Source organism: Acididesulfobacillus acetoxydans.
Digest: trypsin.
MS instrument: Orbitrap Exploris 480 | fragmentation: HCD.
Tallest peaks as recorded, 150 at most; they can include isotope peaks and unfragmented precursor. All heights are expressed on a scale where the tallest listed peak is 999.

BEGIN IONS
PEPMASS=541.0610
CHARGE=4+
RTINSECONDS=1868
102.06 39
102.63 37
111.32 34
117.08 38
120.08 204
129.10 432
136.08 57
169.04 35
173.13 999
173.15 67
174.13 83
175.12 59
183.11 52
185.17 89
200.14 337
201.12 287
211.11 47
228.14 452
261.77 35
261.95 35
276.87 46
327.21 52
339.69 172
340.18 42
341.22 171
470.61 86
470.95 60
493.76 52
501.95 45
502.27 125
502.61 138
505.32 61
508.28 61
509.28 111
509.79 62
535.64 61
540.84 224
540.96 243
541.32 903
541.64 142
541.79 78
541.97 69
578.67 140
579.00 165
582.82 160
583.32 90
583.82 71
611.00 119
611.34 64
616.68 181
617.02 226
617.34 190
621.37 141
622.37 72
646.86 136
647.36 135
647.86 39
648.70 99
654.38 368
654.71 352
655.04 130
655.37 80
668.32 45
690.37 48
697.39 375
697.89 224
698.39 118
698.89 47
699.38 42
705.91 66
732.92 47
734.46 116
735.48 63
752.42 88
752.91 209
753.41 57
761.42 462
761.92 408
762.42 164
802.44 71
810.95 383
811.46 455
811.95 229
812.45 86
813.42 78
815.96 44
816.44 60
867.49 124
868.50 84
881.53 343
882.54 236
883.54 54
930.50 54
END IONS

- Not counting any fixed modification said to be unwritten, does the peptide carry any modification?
  No modifications to list.

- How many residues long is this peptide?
  It has 18 residues.

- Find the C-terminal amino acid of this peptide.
  Arginine (R).

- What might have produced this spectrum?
  SLLNIVQTKFPLESRPYR
Confidence: 99%
Could also be: nothing close

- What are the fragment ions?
  102.06 -> E immonium, 120.08 -> F immonium, 136.08 -> Y immonium, 173.13 -> a2, 174.13 -> a2 isotope, 175.12 -> y1, 183.11 -> b2-H2O, 200.14 -> LN-CO internal, 201.12 -> b2, 228.14 -> LN internal, 327.21 -> NIV internal, 339.69 -> y5²⁺, 341.22 -> LLN internal, 509.28 -> y8²⁺, 509.79 -> y8²⁺ isotope, 578.67 -> y14³⁺, 579.00 -> y14³⁺ isotope, 582.82 -> y9²⁺, 583.32 -> y9²⁺ isotope, 583.82 -> y9²⁺ 2nd isotope, 616.68 -> y15³⁺, 617.02 -> y15³⁺ isotope, 617.34 -> y15³⁺ 2nd isotope, 621.37 -> b11²⁺, 646.86 -> y10²⁺, 647.36 -> y10²⁺ isotope, 647.86 -> y10²⁺ 2nd isotope, 654.38 -> y16³⁺, 654.71 -> y16³⁺ isotope, 655.04 -> y16³⁺ 2nd isotope, 655.37 -> y16³⁺ 3rd isotope, 697.39 -> y11²⁺, 697.89 -> y11²⁺ isotope, 698.39 -> y11²⁺ 2nd isotope, 698.89 -> y11²⁺ 3rd isotope, 752.42 -> y12-H2O²⁺, 752.91 -> y12-NH3²⁺, 753.41 -> y12-NH3²⁺ isotope, 761.42 -> y12²⁺, 761.92 -> y12²⁺ isotope, 762.42 -> y12²⁺ 2nd isotope, 802.44 -> y13-NH3²⁺, 810.95 -> y13²⁺, 811.46 -> y13²⁺ isotope, 811.95 -> y13²⁺ 2nd isotope, 812.45 -> y13²⁺ 3rd isotope, 867.49 -> y14²⁺